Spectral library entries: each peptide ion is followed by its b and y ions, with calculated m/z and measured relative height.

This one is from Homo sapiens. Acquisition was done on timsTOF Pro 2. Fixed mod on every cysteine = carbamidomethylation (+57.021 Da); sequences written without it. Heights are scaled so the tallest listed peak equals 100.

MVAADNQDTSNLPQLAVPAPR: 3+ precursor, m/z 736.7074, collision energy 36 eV
231.116 29 = b2; 272.172 53 = y2; 302.153 23 = b3; 343.209 13 = y3; 362.229 7 = y7 2+
373.190 25 = b4; 426.259 42 = y8 2+; 440.262 61 = y4; 474.785 88 = y9 2+; 488.217 36 = b5
531.327 48 = y10 2+; 539.330 80 = y5; 602.260 19 = b6; 610.367 73 = y6; 723.451 100 = y7
730.319 34 = b7; 845.346 25 = b8; 851.510 46 = y8; 946.393 25 = b9; 948.562 48 = y9
1033.426 20 = b10; 1061.647 26 = y10; 1147.468 24 = b11; 1175.690 22 = y11; 1260.552 31 = b12
1262.722 22 = y12; 1363.769 8 = y13

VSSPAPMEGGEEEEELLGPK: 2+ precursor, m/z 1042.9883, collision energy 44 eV
301.187 100 = y3; 371.193 70 = b4; 442.230 45 = b5; 527.355 51 = y5; 539.282 46 = b6
656.398 55 = y6; 785.440 32 = y7; 799.365 36 = b8; 914.483 37 = y8; 1042.451 49 = b11
1043.526 64 = y9; 1286.611 76 = y12; 1643.747 23 = y15

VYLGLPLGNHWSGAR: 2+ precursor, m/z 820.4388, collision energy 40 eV
303.178 49 = y3; 376.223 100 = b3; 390.210 62 = y4; 433.245 93 = b4; 546.329 60 = b5
576.289 53 = y5; 643.381 59 = b6; 713.348 46 = y6; 756.465 53 = b7; 884.412 36 = y8
997.496 68 = y9; 1064.589 73 = b10; 1094.549 75 = y10; 1207.633 42 = y11; 1264.655 33 = y12

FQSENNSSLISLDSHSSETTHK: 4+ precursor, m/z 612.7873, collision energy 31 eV
276.134 59 = b2; 463.720 73 = y8 2+; 486.267 51 = y4; 492.209 88 = b4; 507.236 54 = y9 2+
564.749 36 = y10 2+; 606.252 90 = b5; 615.310 40 = y5; 621.291 47 = y11 2+; 664.807 100 = y12 2+
702.342 22 = y6; 720.295 35 = b6; 721.350 38 = y13 2+; 777.892 59 = y14 2+; 789.374 32 = y7
807.327 24 = b7; 821.408 47 = y15 2+; 864.924 49 = y16 2+; 894.359 22 = b8; 1007.443 16 = b9
1087.004 49 = y20 2+

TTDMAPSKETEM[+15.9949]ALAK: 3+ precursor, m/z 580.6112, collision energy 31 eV
318.130 37 = b3; 390.202 36 = y7 2+; 518.771 44 = y9 2+; 520.207 25 = b5; 549.307 37 = y5
562.287 53 = y10 2+; 610.813 60 = y11 2+; 617.260 32 = b6; 646.332 100 = y12 2+; 678.349 27 = y6
711.852 32 = y13 2+; 769.365 97 = y14 2+; 819.889 35 = y15 2+; 908.439 23 = y8; 961.430 14 = b9
1036.534 30 = y9; 1123.566 14 = y10; 1220.619 29 = y11; 1291.656 16 = y12